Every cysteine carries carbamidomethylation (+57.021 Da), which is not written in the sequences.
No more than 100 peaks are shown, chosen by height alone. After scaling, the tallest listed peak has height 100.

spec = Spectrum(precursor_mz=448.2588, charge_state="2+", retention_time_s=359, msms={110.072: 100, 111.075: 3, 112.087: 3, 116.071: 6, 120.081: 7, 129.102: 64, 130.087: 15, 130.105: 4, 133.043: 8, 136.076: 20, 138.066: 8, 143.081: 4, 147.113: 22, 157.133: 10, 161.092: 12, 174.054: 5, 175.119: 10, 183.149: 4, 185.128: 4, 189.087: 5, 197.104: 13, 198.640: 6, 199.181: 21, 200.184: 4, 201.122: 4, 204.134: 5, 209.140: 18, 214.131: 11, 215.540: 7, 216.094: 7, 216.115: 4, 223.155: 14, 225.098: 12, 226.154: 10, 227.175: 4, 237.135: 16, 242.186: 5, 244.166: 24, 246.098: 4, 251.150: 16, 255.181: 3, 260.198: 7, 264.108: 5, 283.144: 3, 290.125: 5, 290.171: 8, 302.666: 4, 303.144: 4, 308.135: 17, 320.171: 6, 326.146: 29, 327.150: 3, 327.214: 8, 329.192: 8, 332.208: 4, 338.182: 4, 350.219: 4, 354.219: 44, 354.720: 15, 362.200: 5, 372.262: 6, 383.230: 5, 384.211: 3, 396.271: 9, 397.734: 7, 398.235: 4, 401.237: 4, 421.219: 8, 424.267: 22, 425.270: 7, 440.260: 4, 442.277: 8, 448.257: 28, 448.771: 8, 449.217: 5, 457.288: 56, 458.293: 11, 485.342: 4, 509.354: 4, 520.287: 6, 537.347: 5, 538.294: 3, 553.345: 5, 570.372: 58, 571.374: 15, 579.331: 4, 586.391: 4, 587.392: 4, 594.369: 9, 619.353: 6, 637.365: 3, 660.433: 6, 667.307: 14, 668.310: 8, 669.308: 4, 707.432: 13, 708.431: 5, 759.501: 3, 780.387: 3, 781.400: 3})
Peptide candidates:
1. TSHLGRPK 0.99
Modified residues: none
Explained intensity: 64%
Bonds covered: 6 of 7
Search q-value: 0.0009
Measured neutral mass: 894.503 Da
Specificity: one end was not made by the enzyme
Order not fixed by the main ion series: G5-R6
Peaks accounted for: imm(H) at 110.07, y1-H2O at 129.10, y5 at 570.37, y4 at 457.29, y6++ at 354.22, b3 at 326.15, precursor++ at 448.26, y2 at 244.17, internal-LGRP at 424.27, y1 at 147.11, b3-H2O at 308.14, internal-HL at 251.15, y5 isotope at 571.37, y6++ isotope at 354.72, y1-NH3 at 130.09, internal-HL-CO at 223.16, y6 at 707.43, internal-SH-CO at 197.10, a2 at 161.09, internal-SH at 225.10, y4 isotope at 458.29, internal-GR at 214.13, y2-H2O at 226.15, b4-H2O at 421.22, internal-LGR at 327.21, y7++ at 397.73, internal-LGRP isotope at 425.27, internal-SHL-H2O at 320.17, y5-NH3 at 553.35, b2 at 189.09, y6 isotope at 708.43, y4-NH3 at 440.26, y7++ isotope at 398.24, internal-SHL at 338.18, y1-H2O isotope at 130.11, b3 isotope at 327.15, imm(H) isotope at 111.08, imm(R-NH3) at 112.09

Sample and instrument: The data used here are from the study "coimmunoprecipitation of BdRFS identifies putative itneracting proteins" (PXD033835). The sample under study is from Brachypodium distachyon. The sample: material: leaf; health: healthy; extract: co-immunoprecipitation eluate, in-gel trypsin digest. The digest was prepared with trypsin. MS/MS on Q Exactive HF, fragmentation by HCD.